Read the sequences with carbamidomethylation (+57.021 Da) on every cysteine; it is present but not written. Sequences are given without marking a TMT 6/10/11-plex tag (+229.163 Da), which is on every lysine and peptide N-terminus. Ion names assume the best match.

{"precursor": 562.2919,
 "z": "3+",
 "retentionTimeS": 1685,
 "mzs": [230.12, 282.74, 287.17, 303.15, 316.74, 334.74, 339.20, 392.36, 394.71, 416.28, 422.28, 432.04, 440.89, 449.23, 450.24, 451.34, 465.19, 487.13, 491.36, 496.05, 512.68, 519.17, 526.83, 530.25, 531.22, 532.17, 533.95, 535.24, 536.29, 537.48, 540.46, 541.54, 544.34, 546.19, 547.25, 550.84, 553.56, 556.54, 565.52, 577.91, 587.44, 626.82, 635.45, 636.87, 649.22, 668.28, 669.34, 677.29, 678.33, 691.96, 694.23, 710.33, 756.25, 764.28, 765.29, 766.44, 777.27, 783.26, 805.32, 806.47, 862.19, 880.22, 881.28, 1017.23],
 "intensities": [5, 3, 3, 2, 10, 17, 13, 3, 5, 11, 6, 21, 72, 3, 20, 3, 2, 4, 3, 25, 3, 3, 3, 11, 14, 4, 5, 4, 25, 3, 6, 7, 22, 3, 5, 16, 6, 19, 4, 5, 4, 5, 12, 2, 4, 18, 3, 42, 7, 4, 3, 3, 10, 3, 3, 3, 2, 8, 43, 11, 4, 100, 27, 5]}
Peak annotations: y2 at 303.15; y3 at 416.28; y4 at 531.22; y5 at 668.28; y5++ at 334.74; y6 at 783.26; y7 at 880.22; y7++ at 440.89; b1 at 287.17; b2 at 450.24; b4 at 677.29; b4++ at 339.20; b5 at 805.32; b8++ at 577.91; b9++ at 635.45; b10++ at 691.96; b11++ at 756.25; y6-H2O at 765.29; b3-H2O at 546.19; b3-NH3 at 547.25; a2 at 422.28; a3 at 536.29; prec-H2O+++ at 556.54; b2 isotope at 451.34; y4 isotope at 532.17; y5 isotope at 669.34; b4 isotope at 678.33; b5 isotope at 806.47; y7 isotope at 881.28
Peptide: GYNLQPDHDIQR
Confidence in the match: 99%
Other possibilities: none
PTMs: only the fixed ones
Elemental formula: C70[13C]4H114N21[15N]O23
Monoisotopic mass: 1683.8532 Da
Error: +0.4 ppm
Explained intensity: 70%
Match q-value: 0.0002
Source protein: Ral guanine nucleotide dissociation stimulator-like 2 (RGL2, O15211)
Taxon: Homo sapiens
Order taken from the database: N3-L4

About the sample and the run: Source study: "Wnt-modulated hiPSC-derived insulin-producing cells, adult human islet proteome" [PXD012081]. The sample was prepared from Homo sapiens. Recorded for this sample: run type: fraction series; material: hiPSC-derived pancreatic endocrine cells and adult pancreatic islets (mixed in TMT pool); extract: basic pH reversed-phase peptide fraction. Proteins were proteolysed with trypsin. Measured on Orbitrap Fusion (CID). Expect fragment mass errors of up to 0.5 m/z.